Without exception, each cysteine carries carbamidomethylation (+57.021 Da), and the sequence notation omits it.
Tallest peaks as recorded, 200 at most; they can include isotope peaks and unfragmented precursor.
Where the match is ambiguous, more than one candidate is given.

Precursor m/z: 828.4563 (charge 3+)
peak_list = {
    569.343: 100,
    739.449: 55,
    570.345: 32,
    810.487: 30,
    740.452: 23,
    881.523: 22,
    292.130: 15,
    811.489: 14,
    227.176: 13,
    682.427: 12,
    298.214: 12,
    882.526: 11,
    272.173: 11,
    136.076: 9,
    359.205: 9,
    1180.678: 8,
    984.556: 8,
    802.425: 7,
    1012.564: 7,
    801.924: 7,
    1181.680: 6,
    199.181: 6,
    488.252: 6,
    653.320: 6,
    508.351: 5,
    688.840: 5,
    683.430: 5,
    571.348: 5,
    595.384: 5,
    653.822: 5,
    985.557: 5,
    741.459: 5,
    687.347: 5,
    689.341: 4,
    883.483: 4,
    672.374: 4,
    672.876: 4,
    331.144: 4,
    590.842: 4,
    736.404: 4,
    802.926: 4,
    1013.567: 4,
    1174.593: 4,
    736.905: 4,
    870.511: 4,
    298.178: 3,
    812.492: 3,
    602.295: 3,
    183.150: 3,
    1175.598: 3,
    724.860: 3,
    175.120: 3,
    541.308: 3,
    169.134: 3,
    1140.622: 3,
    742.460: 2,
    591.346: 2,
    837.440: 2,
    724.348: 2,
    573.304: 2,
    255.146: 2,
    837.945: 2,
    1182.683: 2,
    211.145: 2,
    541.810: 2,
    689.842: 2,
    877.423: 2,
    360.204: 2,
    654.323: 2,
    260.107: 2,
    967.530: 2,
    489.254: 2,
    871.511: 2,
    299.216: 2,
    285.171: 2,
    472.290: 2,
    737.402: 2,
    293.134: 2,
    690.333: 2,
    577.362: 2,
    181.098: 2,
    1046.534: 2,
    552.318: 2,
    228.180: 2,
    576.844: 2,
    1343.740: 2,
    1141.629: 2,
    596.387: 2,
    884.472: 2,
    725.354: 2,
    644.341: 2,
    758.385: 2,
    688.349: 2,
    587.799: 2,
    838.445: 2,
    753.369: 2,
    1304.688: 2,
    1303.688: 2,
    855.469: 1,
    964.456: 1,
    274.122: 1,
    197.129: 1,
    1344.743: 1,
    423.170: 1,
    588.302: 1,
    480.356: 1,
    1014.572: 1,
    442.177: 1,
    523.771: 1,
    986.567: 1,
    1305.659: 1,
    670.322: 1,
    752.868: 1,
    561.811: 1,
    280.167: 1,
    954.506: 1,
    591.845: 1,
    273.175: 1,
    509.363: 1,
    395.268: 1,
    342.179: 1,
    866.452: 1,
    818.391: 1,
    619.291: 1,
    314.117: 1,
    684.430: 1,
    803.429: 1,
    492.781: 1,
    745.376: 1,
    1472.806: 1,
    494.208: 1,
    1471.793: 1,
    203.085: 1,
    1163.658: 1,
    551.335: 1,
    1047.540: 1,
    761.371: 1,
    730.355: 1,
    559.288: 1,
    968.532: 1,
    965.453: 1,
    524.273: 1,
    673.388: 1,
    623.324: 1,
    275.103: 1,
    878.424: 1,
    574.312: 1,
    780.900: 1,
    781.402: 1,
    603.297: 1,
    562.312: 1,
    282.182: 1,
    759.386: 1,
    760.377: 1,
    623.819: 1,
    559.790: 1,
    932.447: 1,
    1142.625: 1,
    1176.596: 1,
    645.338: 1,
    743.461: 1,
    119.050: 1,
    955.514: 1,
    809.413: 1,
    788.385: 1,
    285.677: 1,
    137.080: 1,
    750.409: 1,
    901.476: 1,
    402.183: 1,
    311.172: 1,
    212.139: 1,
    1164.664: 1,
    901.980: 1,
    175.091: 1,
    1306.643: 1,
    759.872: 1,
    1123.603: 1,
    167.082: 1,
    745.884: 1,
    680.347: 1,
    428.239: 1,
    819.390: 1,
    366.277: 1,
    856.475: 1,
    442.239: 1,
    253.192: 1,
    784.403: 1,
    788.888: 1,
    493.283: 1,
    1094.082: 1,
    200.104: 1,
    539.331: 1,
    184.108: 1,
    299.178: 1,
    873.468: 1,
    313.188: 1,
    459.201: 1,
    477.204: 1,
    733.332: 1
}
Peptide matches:
#1 LLAPLSFQNPVYQMAAGLPLSPR [near certain, 99%]
Modified residues: none | Monoisotopic mass: 2482.3406 Da | Matched intensity: 75% | Protein: Disabled homolog 2-interacting protein (DAB2IP, Q5VWQ8) | Measured neutral mass: 2482.347 Da | Residues whose order the peaks leave open: F7-Q8, P10-V11
Marked peaks: y1 +R 175.120; y2 +P 272.173; y3 +S 359.205; y4 +L 472.290; y5 +P 569.343; y6 +L 682.427; y7 +G 739.449; y8 +A 810.487; y9 +A 881.523; y10 +M 1012.564; y11 +Q 1140.622; y12 +Y 1303.688; y14++ +PV 750.409; b2 +LL 227.176; b3 +A 298.214; b4 +P 395.268; b5 +L 508.351; b6 +S 595.384; b8 +FQ 870.511; b9 +N 984.556; b11 +PV 1180.678; b12 +Y 1343.740; b13 +Q 1471.793; y2-NH3 255.146; y3-NH3 342.179; y5-H2O 551.335; y5-NH3 552.318; y11-NH3 1123.603; y11-H2O++ 561.811; b9-NH3 967.530; b11-NH3 1163.658; a2 199.181; a5 480.356; PV-CO internal 169.134; MA-CO internal 175.091; PL-CO internal 183.150; PV internal 197.129; AAG internal 200.104; MA internal 203.085; PL internal 211.145; QM internal 260.107; MAA internal 274.122; PLS-H2O internal 280.167; LAP internal 282.182; YQ internal 292.130; PLS internal 298.178; NPV internal 311.172; AAGL internal 313.188; QMA internal 331.144; QMAA internal 402.183; YQM internal 423.170; PVYQ internal 488.252; YQMA internal 494.208; PLSFQ internal 573.304; PVYQM internal 619.291; PLSFQN internal 687.347; PVYQMA internal 690.333; Imm-Y 136.076; Imm-Y 13C 137.080; b2 13C 228.180; y2 13C 273.175; YQ internal 13C 293.134; PLS internal 13C 299.178; b3 13C 299.216; y3 13C 360.204; PVYQ internal 13C 489.254; y11-H2O++ 13C 562.312; y5 13C 570.345; y5 13C2 571.348; PLSFQ internal 13C 574.312; b6 13C 596.387; y6 13C 683.430; y6 13C2 684.430; PLSFQN internal 13C 688.349; y7 13C 740.452; y7 13C2 741.459; y7 13C3 742.460; y8 13C 811.489; y8 13C2 812.492; b8 13C 871.511; y9 13C 882.526; b9-NH3 13C 968.532; b9 13C 985.557; b9 13C2 986.567; y10 13C 1013.567; y10 13C2 1014.572; y11 13C 1141.629; y11 13C2 1142.625; b11-NH3 13C 1164.664; b11 13C 1181.680; b11 13C2 1182.683; y12 13C 1304.688; b12 13C 1344.743; b13 13C 1472.806

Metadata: The sample material stems from Homo sapiens. Ion dissociation was performed by HCD.